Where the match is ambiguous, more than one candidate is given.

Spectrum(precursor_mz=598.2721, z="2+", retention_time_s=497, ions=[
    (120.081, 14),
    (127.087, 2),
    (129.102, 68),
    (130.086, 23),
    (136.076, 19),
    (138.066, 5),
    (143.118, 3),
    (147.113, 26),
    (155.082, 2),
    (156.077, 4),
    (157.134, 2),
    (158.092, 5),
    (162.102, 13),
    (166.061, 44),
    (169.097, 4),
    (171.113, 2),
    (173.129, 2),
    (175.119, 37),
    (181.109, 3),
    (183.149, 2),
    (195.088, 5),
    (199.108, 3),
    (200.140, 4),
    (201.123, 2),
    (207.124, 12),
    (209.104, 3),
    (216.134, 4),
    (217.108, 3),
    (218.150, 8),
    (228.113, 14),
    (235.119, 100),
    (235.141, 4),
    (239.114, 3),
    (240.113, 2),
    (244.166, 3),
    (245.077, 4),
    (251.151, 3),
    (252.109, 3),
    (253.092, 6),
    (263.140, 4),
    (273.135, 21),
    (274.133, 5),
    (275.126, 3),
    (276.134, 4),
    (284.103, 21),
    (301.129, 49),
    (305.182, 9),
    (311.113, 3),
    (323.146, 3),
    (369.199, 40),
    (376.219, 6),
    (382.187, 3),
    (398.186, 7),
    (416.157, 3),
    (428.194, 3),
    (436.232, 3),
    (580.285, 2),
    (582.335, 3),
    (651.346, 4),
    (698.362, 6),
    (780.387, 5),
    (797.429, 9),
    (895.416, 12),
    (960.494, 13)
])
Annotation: 147.113 = y1, 218.150 = y2, 305.182 = y3, 376.219 = y4, 651.346 = y6, 780.387 = y7, 895.416 = y8, 301.129 = b2, 416.157 = b3, 129.102 = y1-18, 130.086 = y1-17, 200.140 = y2-18, 201.123 = y2-17, 382.187 = y7-17^2+, 273.135 = a2, 120.081 = immonium F, 136.076 = immonium Y
First choice: YHDEFQASAK
Match confidence: high
Monoisotopic mass: 1194.5306 Da
Share of listed intensity explained: 39%
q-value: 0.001
Source protein: Cytochrome C554 (AAW31_01275, A0A0F7KC72)

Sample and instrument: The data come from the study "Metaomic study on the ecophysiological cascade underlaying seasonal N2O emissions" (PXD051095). Conditions of this sample: organism: wastewater treatment plant microbial community; extract: total protein, tryptic peptides. Proteins were proteolysed with trypsin. The instrument in this experiment was Q Exactive Plus; ions were fragmented by HCD.